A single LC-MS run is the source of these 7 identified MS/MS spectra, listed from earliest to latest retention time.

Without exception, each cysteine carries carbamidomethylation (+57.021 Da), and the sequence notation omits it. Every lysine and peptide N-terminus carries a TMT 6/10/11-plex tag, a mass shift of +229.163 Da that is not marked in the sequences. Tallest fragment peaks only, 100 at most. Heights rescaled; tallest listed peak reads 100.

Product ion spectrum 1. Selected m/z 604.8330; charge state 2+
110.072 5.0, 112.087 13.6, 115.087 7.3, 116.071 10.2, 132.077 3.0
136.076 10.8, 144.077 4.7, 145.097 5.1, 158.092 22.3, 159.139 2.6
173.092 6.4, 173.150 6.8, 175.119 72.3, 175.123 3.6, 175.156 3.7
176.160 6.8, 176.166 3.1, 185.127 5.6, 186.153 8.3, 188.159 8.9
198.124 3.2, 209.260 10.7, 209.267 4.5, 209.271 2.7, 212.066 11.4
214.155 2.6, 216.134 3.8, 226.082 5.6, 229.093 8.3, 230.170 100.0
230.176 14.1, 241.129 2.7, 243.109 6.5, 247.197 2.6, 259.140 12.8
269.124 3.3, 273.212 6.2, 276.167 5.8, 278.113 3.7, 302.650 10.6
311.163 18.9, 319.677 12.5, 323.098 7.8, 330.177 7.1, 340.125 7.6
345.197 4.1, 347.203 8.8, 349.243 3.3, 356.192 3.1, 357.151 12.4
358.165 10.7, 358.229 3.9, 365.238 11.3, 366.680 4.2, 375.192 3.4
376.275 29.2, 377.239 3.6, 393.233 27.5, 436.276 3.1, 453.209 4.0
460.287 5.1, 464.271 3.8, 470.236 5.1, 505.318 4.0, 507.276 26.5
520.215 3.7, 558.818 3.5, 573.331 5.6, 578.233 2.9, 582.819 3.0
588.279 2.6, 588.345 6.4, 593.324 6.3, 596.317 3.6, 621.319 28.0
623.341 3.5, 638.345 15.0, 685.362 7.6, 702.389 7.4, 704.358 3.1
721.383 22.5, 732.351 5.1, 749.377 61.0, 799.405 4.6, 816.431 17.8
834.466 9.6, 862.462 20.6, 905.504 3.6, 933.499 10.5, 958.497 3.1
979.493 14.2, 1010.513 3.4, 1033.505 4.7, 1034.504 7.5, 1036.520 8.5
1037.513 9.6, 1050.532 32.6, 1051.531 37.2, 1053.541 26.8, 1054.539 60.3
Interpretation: YNNQLATR, confident, 99%
Molecular formula: C49[13C]4H86N15[15N]O16
Monoisotopic mass: 1207.6512 Da
Protein: Integrin alpha-V (ITGAV, P06756)
Protein positions: 234-241
Taxon: Homo sapiens
Measured neutral mass: 1207.651 Da
What each peak is:
mz,ion
112.09,imm(R-17)
136.08,imm(Y)
158.09,y1-17
175.12,y1
230.17,tag ion
259.14,y2-17
276.17,y2
330.18,y3-17
347.20,y3
356.19,internal NQL
357.15,internal NNQ
365.24,a1
393.23,b1
460.29,y4
470.24,internal NNQL
507.28,b2
588.35,y5
593.32,a3
596.32,precursor-17(2+)
621.32,b3
685.36,y6-17
702.39,y6
721.38,a4
732.35,b4-17
749.38,b4
799.41,y7-17
816.43,y7
834.47,a5
862.46,b5
905.50,a6
933.50,b6

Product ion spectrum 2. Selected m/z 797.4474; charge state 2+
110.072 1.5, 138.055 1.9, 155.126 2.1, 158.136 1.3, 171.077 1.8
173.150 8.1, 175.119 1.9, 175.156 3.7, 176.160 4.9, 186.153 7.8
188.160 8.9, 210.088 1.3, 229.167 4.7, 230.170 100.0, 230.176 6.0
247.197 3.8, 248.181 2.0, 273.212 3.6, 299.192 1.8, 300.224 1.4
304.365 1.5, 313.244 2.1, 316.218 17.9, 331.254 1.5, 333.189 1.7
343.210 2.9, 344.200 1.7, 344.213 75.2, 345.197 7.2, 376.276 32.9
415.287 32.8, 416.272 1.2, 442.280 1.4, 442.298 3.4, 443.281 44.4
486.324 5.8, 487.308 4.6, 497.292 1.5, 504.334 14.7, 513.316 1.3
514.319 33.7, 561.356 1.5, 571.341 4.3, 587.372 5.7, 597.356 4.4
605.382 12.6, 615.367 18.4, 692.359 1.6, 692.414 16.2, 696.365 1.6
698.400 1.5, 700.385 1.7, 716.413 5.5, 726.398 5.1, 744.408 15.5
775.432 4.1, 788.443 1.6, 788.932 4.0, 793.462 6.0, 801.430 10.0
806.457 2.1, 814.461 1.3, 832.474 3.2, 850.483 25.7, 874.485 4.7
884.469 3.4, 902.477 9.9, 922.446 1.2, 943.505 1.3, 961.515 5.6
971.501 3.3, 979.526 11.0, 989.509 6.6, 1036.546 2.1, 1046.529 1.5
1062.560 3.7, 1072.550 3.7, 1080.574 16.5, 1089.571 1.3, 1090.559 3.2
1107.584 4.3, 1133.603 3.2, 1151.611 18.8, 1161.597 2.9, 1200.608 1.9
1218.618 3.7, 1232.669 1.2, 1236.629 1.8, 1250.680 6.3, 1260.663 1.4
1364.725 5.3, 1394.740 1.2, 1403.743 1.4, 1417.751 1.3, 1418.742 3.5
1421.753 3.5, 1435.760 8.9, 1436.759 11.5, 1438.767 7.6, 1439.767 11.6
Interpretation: NVATEGTSTQK, confident, 99%
Molecular formula: C61[13C]8H118N16[15N]2O24
Monoisotopic mass: 1592.8775 Da
Protein: ATP-dependent RNA helicase DDX24 (DDX24, Q9GZR7)
Protein positions: 106-116
Taxon: Homo sapiens
Measured neutral mass: 1592.880 Da
What each peak is:
mz,ion
230.17,tag ion
316.22,a1
344.21,b1
376.28,y1
415.29,a2
443.28,b2
486.32,a3
487.31,y2-17
497.29,b3-17
504.33,y2
514.32,b3
587.37,y3-18
597.36,b4-18
605.38,y3
615.37,b4
692.41,y4
716.41,a5
726.40,b5-18
744.41,b5
788.44,precursor-18(2+)
788.93,precursor-17(2+)
793.46,y5
801.43,b6
832.47,y6-18
850.48,y6
874.49,a7
884.47,b7-18
902.48,b7
961.52,y7-18
971.50,b8-18
979.53,y7
989.51,b8
1062.56,y8-18
1072.55,b9-18
1080.57,y8
1090.56,b9
1133.60,y9-18
1151.61,y9
1200.61,b10-18
1218.62,b10
1232.67,y10-18
1250.68,y10

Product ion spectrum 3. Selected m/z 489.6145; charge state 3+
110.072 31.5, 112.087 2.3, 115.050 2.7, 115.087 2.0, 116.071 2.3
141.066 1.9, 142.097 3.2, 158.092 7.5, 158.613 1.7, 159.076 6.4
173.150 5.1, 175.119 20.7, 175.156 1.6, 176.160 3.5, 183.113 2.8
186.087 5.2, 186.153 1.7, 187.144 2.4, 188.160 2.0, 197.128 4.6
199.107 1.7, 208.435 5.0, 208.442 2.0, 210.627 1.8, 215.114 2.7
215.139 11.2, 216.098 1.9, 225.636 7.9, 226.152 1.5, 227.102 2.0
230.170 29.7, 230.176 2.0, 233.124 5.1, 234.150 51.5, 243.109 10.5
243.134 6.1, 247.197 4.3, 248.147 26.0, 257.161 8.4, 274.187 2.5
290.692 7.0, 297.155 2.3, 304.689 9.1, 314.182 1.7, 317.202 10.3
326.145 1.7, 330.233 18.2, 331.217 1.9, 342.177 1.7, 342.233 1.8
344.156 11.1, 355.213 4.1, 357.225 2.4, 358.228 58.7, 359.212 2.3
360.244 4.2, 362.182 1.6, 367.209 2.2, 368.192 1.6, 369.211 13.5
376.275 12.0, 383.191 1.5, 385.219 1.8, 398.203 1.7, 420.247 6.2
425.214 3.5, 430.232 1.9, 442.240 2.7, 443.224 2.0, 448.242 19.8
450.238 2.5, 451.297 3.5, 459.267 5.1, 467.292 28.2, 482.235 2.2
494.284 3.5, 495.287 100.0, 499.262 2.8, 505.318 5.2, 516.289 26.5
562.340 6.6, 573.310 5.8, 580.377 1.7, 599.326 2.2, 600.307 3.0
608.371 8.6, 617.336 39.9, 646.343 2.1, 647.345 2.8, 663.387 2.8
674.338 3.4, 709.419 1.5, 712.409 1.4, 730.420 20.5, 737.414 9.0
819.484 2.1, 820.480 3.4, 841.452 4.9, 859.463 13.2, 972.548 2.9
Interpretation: QHLEITGGQVR, confident, 99%
Molecular formula: C60[13C]4H108N19[15N]O19
Monoisotopic mass: 1465.8204 Da
Protein: Glutamine--tRNA ligase (QARS1, P47897)
Protein positions: 255-265
Taxon: Homo sapiens
Measured neutral mass: 1465.822 Da
What each peak is:
mz,ion
110.07,imm(H)
112.09,imm(R-17)
115.05,internal GG
141.07,internal TG-18
158.09,y1-17
159.08,internal TG
175.12,y1
186.09,internal GQ
187.14,internal IT-28
197.13,internal IT-18
215.14,internal IT
216.10,internal TGG
230.17,tag ion
243.11,internal GGQ
243.13,internal LE
248.15,b2(2+)
257.16,y2-17
274.19,y2
304.69,b3(2+)
330.23,a1
342.18,internal GGQV
344.16,internal TGGQ
358.23,b1
369.21,b4(2+)
385.22,y3-17
430.23,y8(2+)
442.24,y4-17
459.27,y4
467.29,a2
495.29,b2
499.26,y5-17
516.29,y5
580.38,a3
599.33,y6-18
600.31,y6-17
608.37,b3
617.34,y6
709.42,a4
712.41,y7-18
730.42,y7
737.41,b4
841.45,y8-18
859.46,y8
972.55,y9

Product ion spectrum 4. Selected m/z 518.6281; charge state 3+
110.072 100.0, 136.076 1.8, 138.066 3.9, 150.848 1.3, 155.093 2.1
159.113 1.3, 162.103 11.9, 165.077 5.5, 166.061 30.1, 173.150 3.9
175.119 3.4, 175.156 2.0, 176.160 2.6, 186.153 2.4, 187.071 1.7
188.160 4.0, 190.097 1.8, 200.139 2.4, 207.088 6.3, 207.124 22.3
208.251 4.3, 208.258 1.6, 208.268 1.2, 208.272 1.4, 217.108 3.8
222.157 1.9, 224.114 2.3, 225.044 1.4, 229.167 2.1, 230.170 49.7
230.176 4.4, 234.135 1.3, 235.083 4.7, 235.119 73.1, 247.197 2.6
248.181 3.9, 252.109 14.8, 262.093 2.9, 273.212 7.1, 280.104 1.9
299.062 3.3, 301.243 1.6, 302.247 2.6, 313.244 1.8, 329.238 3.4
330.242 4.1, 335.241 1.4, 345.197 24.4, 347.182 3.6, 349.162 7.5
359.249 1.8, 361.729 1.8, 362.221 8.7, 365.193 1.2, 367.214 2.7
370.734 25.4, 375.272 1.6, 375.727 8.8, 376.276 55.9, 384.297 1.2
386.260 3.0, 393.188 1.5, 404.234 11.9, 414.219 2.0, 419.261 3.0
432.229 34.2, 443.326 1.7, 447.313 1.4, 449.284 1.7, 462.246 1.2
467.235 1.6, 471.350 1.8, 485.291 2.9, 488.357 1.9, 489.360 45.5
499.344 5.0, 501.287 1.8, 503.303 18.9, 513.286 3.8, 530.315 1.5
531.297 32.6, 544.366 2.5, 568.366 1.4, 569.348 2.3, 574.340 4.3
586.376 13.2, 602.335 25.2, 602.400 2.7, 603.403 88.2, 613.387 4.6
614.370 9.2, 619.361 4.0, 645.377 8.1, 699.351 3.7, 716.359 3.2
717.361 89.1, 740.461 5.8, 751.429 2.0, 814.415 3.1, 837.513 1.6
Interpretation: DSVADPHNLK, confident, 99%
Molecular formula: C62[13C]8H114N16[15N]2O21
Monoisotopic mass: 1552.8615 Da
Measured neutral mass: 1552.862 Da
What each peak is:
mz,ion
110.07,imm(H)
187.07,internal AD
207.12,internal PH-28
224.11,internal HN-28
230.17,tag ion
235.12,internal PH
252.11,internal HN
345.20,b1
349.16,internal PHN
359.25,y1-17
362.22,y4-17(2+)
365.19,internal HNL
370.73,y4(2+)
376.28,y1
404.23,a2
414.22,b2-18
419.26,y5(2+)
432.23,b2
462.25,internal PHNL
467.24,b7-18(2+)
471.35,y2-18
489.36,y2
503.30,a3
513.29,b3-18
531.30,b3
574.34,a4
586.38,y3-17
602.34,b4
603.40,y3
699.35,b5-18
717.36,b5
740.46,y4
814.42,b6
837.51,y5

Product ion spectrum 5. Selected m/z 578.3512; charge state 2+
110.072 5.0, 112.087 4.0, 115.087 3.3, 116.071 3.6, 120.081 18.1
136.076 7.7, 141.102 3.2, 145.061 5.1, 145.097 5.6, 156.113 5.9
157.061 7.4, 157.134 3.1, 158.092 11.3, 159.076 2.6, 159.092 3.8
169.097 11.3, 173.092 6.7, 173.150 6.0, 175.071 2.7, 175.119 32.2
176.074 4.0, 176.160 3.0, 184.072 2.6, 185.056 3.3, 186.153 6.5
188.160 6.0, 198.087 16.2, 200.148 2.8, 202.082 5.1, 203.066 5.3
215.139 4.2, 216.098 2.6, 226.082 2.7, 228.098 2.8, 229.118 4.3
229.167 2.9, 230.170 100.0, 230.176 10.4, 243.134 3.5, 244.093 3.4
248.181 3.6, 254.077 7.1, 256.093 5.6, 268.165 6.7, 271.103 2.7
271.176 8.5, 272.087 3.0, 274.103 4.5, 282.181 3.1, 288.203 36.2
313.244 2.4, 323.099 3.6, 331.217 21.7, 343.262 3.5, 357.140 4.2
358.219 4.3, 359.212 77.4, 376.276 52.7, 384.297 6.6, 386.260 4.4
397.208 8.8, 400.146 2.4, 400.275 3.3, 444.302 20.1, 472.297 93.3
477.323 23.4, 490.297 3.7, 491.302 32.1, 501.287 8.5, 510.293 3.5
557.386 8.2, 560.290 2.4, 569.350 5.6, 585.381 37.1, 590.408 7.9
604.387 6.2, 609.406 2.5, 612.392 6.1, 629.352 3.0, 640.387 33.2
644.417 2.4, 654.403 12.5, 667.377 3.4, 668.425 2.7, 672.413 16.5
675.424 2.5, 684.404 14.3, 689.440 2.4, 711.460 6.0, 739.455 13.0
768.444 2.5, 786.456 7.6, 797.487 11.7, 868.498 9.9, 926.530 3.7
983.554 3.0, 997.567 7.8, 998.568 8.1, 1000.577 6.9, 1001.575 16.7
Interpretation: ELPAVELR, confident, 99%
Molecular formula: C49[13C]4H91N12[15N]O15
Monoisotopic mass: 1154.6862 Da
Protein: Ubiquitin carboxyl-terminal hydrolase 3 (USP3, Q9Y6I4)
Protein positions: 189-196
Taxon: Homo sapiens
Measured neutral mass: 1154.688 Da
What each peak is:
mz,ion
112.09,imm(R-17)
158.09,y1-17
175.12,y1
230.17,tag ion
268.17,internal PAV
271.18,y2-17
282.18,internal LPA
288.20,y2
331.22,a1
359.21,b1
397.21,internal PAVE
444.30,a2
472.30,b2
510.29,internal PAVEL
569.35,b3
612.39,a4
640.39,b4
667.38,y6-17
684.40,y6
711.46,a5
739.46,b5
797.49,y7
868.50,b6

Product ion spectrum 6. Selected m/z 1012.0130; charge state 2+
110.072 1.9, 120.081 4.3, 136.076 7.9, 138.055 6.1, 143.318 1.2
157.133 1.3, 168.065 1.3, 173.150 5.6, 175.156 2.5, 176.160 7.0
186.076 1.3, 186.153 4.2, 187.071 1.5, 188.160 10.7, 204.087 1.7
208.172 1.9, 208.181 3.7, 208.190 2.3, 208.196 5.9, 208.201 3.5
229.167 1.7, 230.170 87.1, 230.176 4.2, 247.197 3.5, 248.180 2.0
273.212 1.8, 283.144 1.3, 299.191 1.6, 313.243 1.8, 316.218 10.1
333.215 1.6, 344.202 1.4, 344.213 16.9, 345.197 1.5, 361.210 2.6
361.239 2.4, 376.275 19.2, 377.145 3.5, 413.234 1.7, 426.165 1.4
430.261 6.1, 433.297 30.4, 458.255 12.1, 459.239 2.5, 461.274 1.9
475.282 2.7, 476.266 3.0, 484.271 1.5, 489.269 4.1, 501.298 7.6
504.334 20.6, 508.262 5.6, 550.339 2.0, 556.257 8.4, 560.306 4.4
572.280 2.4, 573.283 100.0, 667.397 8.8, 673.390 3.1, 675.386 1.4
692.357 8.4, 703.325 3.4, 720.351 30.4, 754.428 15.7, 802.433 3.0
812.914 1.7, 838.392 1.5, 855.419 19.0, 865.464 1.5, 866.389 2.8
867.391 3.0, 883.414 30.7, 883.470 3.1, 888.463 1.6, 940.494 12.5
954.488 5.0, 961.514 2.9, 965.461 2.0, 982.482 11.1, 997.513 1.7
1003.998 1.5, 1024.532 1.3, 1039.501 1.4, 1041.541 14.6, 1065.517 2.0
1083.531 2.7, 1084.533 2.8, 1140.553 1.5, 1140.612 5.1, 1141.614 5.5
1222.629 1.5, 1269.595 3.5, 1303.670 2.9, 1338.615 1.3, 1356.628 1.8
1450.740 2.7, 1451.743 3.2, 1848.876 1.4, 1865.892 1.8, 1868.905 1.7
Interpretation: NNDFYVTGESYAGK, confident, 99%
Molecular formula: C85[13C]8H137N19[15N]2O29
Monoisotopic mass: 2022.0100 Da
Protein: Probable serine carboxypeptidase CPVL (CPVL, Q9H3G5)
Protein positions: 195-208
Taxon: Homo sapiens
Measured neutral mass: 2022.011 Da
What each peak is:
mz,ion
120.08,imm(F)
136.08,imm(Y)
187.07,internal GE
230.17,tag ion
316.22,a1
344.21,b1
376.28,y1
377.15,internal NDF
426.17,internal DFY
430.26,a2
433.30,y2
458.26,b2
504.33,y3
556.26,b3-17
573.28,b3
667.40,y4
692.36,a4
703.33,b4-17
720.35,b4
754.43,y5
855.42,a5
865.46,y6-18
866.39,b5-17
867.39,b5-17 13C
883.41,b5
883.47,y6
940.49,y7
954.49,a6
965.46,b6-17
982.48,b6
1041.54,y8
1065.52,b7-18
1083.53,b7
1084.53,b7 13C
1140.55,b8
1140.61,y9
1141.61,y9 13C
1269.60,b9
1303.67,y10
1338.62,b10-18
1356.63,b10
1450.74,y11
1451.74,y11 13C

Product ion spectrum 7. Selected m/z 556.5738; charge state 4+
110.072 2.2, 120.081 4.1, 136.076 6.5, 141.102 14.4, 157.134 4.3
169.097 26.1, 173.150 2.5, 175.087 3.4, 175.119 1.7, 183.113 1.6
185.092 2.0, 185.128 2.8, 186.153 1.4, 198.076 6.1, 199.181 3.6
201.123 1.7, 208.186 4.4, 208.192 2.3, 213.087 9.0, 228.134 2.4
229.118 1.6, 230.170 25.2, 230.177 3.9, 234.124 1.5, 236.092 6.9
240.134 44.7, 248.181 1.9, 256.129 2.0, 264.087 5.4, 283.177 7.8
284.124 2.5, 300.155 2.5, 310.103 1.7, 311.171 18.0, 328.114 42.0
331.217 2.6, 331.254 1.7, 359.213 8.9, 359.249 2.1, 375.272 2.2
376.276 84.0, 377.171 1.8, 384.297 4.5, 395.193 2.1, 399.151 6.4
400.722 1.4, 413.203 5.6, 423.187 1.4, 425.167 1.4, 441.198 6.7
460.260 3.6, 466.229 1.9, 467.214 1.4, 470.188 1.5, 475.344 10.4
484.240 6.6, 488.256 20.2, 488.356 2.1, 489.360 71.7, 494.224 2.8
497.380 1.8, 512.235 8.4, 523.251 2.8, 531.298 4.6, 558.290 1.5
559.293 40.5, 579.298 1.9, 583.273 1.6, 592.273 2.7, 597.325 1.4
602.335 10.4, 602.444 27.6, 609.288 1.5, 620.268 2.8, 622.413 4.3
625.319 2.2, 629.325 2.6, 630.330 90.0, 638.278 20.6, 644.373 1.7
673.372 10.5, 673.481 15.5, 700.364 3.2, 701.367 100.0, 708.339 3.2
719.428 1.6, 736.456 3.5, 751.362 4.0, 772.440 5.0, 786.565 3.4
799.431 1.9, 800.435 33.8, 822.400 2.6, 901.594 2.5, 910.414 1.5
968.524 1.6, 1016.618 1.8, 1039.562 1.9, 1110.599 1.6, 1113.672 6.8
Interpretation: EEAAAVPAAAPDDLALLK, confident, 99%
Molecular formula: C94[13C]8H169N21[15N]2O31
Monoisotopic mass: 2222.2564 Da
Protein: Protein LYRIC (MTDH, Q86UE4)
Protein positions: 90-107
Taxon: Homo sapiens
Measured neutral mass: 2222.266 Da
What each peak is:
mz,ion
141.10,internal PA-28
157.13,internal LA-28
169.10,internal PA
185.09,internal PD-28
185.13,internal LA
201.12,internal DL-28
213.09,internal PD
229.12,internal DL
230.17,tag ion
240.13,internal PAA
284.12,internal APD
300.16,internal DLA
311.17,internal PAAA
328.11,internal PDD
331.22,a1
359.21,b1
359.25,y1-17
376.28,y1
399.15,internal APDD
441.20,internal PDDL
460.26,a2
488.26,b2
489.36,y2
512.24,internal PDDLA
523.25,internal PAAAPD
531.30,a3
559.29,b3
602.34,a4
602.44,y3
625.32,internal PDDLAL
630.33,b4
673.37,a5
673.48,y4
701.37,b5
772.44,a6
786.57,y5
800.44,b6
901.59,y6
968.52,b8
1016.62,y7
1039.56,b9
1110.60,b10
1113.67,y8

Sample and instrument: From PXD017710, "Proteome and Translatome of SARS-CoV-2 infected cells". Origin (species): Homo sapiens. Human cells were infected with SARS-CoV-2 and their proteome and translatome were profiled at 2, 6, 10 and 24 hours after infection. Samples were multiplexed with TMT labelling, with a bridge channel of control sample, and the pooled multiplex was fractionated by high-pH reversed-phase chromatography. Sample details: run type: fraction series; material: cells; fraction: 3. Proteins were proteolysed with trypsin. The peptide ions were fragmented by HCD; the mass spectrometer was Q Exactive HF.